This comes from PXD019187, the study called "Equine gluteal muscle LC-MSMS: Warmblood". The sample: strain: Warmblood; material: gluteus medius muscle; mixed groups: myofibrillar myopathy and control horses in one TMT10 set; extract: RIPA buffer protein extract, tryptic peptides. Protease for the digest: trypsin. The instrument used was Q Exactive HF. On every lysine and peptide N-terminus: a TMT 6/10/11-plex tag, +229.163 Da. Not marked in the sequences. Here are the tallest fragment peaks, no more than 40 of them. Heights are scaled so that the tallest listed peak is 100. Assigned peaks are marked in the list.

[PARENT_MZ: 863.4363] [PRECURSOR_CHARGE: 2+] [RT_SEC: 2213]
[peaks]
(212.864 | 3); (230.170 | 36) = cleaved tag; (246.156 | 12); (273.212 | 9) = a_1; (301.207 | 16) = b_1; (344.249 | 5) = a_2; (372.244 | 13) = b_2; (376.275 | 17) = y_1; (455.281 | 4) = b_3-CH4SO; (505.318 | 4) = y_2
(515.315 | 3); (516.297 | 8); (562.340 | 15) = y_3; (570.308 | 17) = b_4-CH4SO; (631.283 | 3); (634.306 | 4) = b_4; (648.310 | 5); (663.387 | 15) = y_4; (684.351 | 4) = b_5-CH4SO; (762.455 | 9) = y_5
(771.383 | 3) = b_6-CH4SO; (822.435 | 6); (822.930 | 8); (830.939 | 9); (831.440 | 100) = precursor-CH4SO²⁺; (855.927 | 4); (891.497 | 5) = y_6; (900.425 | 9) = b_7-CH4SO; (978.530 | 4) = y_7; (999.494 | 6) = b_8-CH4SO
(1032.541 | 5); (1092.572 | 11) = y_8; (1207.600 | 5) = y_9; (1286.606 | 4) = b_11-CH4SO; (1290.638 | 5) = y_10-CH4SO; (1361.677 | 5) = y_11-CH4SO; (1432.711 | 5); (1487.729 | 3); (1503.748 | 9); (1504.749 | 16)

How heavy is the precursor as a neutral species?
First m/z − 1.00728, then × 2: 1724.858 Da.

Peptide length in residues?
12 residues.

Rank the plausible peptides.
AAM[Oxidation]DNSEVTGEK
Reliability: very high, 99%
Next best: -

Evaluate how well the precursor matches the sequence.
The m/z should be 863.4401 in theory, so the error is -4.4 ppm.

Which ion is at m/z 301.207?
The annotation at m/z 301.207 is b_1, which stands for the first residue (A), charge 1+.